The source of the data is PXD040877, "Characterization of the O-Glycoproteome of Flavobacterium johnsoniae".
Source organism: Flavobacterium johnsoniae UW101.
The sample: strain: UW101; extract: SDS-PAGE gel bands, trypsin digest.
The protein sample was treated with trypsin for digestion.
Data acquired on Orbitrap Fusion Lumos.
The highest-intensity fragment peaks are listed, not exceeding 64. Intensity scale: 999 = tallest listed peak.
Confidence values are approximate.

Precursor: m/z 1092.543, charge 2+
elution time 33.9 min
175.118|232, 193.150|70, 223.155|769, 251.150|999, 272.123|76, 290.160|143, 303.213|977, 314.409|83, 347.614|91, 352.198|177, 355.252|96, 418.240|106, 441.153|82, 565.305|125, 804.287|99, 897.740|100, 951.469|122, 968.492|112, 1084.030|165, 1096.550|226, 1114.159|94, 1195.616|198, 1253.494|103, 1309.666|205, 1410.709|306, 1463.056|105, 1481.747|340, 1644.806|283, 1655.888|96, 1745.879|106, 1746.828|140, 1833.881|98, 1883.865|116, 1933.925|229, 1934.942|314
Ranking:
1. HLTSTYATNVQW[Trp->Kynurenin]NVFDKR, good, 85%
Elemental formula: C97H146N28O30 | Monoisotopic mass: 2183.0760 Da | Backbone bonds with an ion: 13 of 17 | Protein: SusC-like TonB-dependent receptor (Fjoh_0736, A5FLZ8) | Taxon: Flavobacterium johnsoniae | Observed mass: 2183.071 Da
Peak annotations:
175.118|232 (y1+), 193.150|70 (none), 223.155|769 (a2+), 251.150|999 (b2+), 272.123|76 (none), 290.160|143 (none), 303.213|977 (y2+), 314.409|83 (none), 347.614|91 (none), 352.198|177 (b3+), 355.252|96 (none), 418.240|106 (y3+), 441.153|82 (none), 565.305|125 (y4+), 804.287|99 (none), 897.740|100 (none), 951.469|122 (y7-NH3+), 968.492|112 (y7+), 1084.030|165 (prec-NH3++), 1096.550|226 (y8+), 1114.159|94 (none), 1195.616|198 (y9+), 1253.494|103 (none), 1309.666|205 (y10+), 1410.709|306 (y11+), 1463.056|105 (none), 1481.747|340 (y12+), 1644.806|283 (y13+), 1655.888|96 (none), 1745.879|106 (none), 1746.828|140 (none), 1833.881|98 (none), 1883.865|116 (none), 1933.925|229 (y16+), 1934.942|314 (y16+ 13C)